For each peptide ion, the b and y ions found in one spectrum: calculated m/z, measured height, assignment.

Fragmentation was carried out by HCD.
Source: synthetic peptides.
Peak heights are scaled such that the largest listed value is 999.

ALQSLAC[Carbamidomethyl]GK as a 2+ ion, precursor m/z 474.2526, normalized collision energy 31
147.113 663 y1
185.128 644 b2
204.134 267 y2
274.647 15 y5^2
313.187 157 b3
364.165 570 y3
382.192 258 y7^2
400.219 214 b4
435.202 706 y4
438.734 25 y8^2
513.303 25 b5
548.286 320 y5
584.340 16 b6
635.318 999 y6
744.371 5 b7
763.377 693 y7
876.461 21 y8

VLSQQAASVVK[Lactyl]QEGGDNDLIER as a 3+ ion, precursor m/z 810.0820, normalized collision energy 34
175.119 270 y1
213.160 129 b2
300.192 141 b3
304.162 210 y2
417.246 164 y3
428.250 111 b4
530.330 276 y4
556.309 81 b5
627.346 102 b6
645.357 78 y5
698.383 84 b7
723.347 37 y12^2
749.399 16 b14^2
759.400 254 y6
777.910 52 b15^2
785.415 64 b8
874.427 86 y7
884.484 96 b9
931.448 257 y8
983.552 100 b10
988.469 999 y9
1117.512 629 y10
1245.571 380 y11
1445.687 162 y12
1544.755 40 y13

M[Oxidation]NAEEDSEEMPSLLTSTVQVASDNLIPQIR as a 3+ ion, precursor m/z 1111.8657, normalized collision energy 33
175.119 406 y1
262.086 76 b2
288.203 115 y2
333.123 89 b3
513.314 999 y4
626.398 87 y5
853.525 71 y7
1051.352 97 b9
1055.584 63 y9
1126.621 218 y10
1182.393 142 b10
1225.690 93 y11
1353.749 64 y12
1640.897 67 y15

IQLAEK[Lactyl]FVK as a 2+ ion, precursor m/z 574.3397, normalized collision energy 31
147.113 188 y1
242.150 888 b2
246.181 30 y2
297.186 29 y4^2
355.234 85 b3
361.708 4 y5^2
378.219 5 b6^2
393.250 108 y3
397.226 28 y6^2
426.271 12 b4
517.798 16 y8^2
555.314 13 b5
593.366 135 y4
722.408 128 y5
755.430 15 b6
793.445 427 y6
902.498 2 b7
906.529 999 y7
1034.588 95 y8

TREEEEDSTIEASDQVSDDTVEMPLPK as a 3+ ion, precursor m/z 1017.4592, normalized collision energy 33
147.113 78 y1
244.166 713 y2
357.250 92 y3
454.302 697 y4
585.343 299 y5
645.284 149 b5
714.385 225 y6
774.326 152 b6
889.353 217 b7
914.502 138 y8
976.385 154 b8
1077.433 517 b9
1144.555 139 y10
1190.517 453 b10
1231.588 999 y11
1319.560 486 b11
1330.656 340 y12
1390.597 260 b12
1458.714 157 y13
1592.656 250 b14

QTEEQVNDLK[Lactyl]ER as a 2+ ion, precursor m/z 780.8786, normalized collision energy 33
175.119 999 y1
230.114 115 b2
304.162 158 y2
504.278 192 y3
617.362 295 y4
732.389 243 y5
846.432 619 y6
945.500 507 y7
1073.559 265 y8
1202.601 285 y9
1331.644 183 y10
1432.691 91 y11

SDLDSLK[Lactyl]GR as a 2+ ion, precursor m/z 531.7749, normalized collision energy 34
175.119 178 y1
203.066 268 b2
232.140 208 y2
316.150 88 b3
431.177 41 b4
432.257 324 y3
545.341 225 y4
632.373 798 y5
747.400 999 y6
860.484 343 y7
975.511 35 y8

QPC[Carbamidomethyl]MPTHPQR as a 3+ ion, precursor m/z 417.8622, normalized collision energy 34
175.119 248 y1
200.619 91 y3^2
226.119 75 b2
269.148 187 y4^2
303.178 63 y2
319.672 63 y5^2
368.198 190 y6^2
400.230 999 y3
433.719 21 y7^2
537.289 198 y4
638.337 155 y5
735.390 279 y6

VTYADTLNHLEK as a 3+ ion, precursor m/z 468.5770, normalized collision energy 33
147.113 757 y1
201.123 635 b2
276.155 202 y2
389.239 175 y3
427.740 192 y7^2
485.254 193 y8^2
520.772 300 y9^2
526.298 433 y4
602.304 77 y10^2
640.341 526 y5
753.425 363 y6
854.473 565 y7
969.500 872 y8
1040.537 999 y9